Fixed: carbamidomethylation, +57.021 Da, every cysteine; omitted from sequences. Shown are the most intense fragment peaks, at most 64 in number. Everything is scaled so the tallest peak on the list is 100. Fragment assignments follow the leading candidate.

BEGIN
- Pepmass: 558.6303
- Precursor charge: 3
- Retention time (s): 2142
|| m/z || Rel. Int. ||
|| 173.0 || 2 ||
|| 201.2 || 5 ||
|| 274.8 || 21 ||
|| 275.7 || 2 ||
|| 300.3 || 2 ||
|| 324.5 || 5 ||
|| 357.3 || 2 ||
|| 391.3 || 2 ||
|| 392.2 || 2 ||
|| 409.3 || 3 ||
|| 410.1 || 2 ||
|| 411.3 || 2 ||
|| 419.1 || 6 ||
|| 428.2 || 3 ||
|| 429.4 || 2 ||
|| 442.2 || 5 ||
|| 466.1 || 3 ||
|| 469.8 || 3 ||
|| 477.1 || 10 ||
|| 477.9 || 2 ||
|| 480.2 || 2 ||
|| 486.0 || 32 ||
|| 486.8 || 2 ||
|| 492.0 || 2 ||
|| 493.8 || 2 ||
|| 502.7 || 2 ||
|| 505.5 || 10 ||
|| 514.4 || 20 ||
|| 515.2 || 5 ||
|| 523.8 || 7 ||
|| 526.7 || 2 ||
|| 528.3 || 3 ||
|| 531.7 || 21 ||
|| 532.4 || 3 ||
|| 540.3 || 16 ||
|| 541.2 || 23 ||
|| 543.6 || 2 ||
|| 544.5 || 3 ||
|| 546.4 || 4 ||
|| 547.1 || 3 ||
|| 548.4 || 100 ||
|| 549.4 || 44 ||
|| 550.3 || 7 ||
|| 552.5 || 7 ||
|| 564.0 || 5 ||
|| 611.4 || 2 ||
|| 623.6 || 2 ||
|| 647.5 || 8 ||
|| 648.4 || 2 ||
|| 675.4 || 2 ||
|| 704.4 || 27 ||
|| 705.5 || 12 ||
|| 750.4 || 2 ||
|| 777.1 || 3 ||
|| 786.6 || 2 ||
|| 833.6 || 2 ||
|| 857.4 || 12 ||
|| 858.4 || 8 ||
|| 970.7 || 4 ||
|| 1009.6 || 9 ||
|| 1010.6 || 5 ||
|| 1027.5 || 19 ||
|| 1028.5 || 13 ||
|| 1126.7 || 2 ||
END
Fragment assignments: 548.4 (y4) | 549.4 (y4 isotope) | 486.0 (b9^2+) | 704.4 (y6) | 274.8 (y4^2+) | 514.4 (b10^2+) | 1027.5 (b10) | 540.3 (b5-H2O) | 1028.5 (b10 isotope) | 857.4 (b8) | 705.5 (y6 isotope) | 505.5 (b10-H2O^2+) | 858.4 (b8 isotope) | 647.5 (y5) | 201.2 (b2) | 564.0 (b11^2+) | 409.3 (y7^2+) | 648.4 (y5 isotope) | 750.4 (b14^2+) | 1126.7 (b11)
Interpretation: EALDELDALGVPYIR - firm, 99%
Modified residues: none | Precursor error: +1.1 ppm | Bond coverage: 6 of 14 | Neutral mass: 1672.869 Da

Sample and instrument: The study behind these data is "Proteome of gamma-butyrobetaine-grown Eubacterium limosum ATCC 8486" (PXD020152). Species sampled: Eubacterium limosum. enzyme=trypsin. MS used: Orbitrap Fusion. Expect fragment mass errors of up to 0.5 m/z.